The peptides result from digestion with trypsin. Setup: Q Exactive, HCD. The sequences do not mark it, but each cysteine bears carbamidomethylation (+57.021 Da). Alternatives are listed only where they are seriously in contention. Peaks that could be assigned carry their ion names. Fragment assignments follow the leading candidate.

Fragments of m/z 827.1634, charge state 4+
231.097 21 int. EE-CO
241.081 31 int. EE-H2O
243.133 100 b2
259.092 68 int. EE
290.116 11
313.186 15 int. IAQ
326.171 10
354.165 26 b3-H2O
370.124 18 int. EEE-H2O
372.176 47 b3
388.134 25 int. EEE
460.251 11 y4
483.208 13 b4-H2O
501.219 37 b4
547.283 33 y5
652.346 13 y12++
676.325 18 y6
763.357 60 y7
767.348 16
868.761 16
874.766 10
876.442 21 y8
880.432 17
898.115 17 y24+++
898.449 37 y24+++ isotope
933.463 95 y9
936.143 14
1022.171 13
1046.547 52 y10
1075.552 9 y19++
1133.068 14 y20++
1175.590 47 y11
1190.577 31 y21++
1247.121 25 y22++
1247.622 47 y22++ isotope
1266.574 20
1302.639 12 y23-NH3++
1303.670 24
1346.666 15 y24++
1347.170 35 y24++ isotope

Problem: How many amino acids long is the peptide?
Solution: The peptide has 29 residues.

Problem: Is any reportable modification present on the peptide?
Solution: No reportable modification.

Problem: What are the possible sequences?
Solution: IEEEIAQLDDEEKAEFLKELGLSESGLDR - 0.99

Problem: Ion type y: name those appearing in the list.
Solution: y4, y5, y6, y7, y8, y9, y10, y11, y12, y19, y20, y21, y22 and y24.

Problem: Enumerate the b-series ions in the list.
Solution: b2, b3 and b4.